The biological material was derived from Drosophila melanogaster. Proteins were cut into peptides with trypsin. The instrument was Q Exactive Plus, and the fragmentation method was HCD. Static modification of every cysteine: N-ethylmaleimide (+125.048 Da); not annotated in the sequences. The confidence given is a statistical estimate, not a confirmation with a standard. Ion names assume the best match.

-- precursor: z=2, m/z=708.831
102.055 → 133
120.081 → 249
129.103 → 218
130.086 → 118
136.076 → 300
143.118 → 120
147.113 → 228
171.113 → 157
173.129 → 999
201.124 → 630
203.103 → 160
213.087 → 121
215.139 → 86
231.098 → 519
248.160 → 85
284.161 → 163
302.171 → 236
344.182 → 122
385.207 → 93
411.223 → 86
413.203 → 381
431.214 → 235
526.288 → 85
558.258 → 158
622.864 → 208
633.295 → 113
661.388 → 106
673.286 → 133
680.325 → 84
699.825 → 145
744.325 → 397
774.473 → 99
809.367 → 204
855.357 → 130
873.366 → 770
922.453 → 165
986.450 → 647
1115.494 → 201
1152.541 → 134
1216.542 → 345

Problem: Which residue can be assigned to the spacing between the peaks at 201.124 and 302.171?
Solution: It works out to 101.047, which fits threonine (T) (residue mass 101.048).

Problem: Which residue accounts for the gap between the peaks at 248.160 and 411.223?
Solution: The observed gap, 163.063, agrees with the residue mass of tyrosine (Y), 163.063.

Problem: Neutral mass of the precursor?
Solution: By the relation M = (m/z − 1.00728) × 2, M is 1415.647 Da.

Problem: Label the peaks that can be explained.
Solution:
147.113,y1
248.160,y2
411.223,y3
558.258,y4
673.286,y5
744.325,y6
873.366,y7
986.450,y8
1115.494,y9
1216.542,y10
201.124,b2
302.171,b3
431.214,b4
129.103,y1-18
130.086,y1-17
680.325,y6-64
809.367,y7-64
855.357,y7-18
922.453,y8-64
1152.541,y10-64
284.161,b3-18
413.203,b4-18
526.288,b5-18
173.129,a2
699.825,precursor-18(2+)
203.103,int. TE-28
213.087,int. TE-18
215.139,int. LT
231.098,int. TE
344.182,int. LTE
102.055,imm E
136.076,imm Y

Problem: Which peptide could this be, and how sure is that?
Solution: SLTEIEADM[Oxidation]YTK
Assignment confidence: 0.99
Lower-ranked matches: -

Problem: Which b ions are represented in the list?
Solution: b2, b3 and b4.

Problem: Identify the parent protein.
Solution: Glycogen debranching enzyme (CG9485-RB, C7LAB1), residues 567 to 578; number of other genes with the same peptide: 3.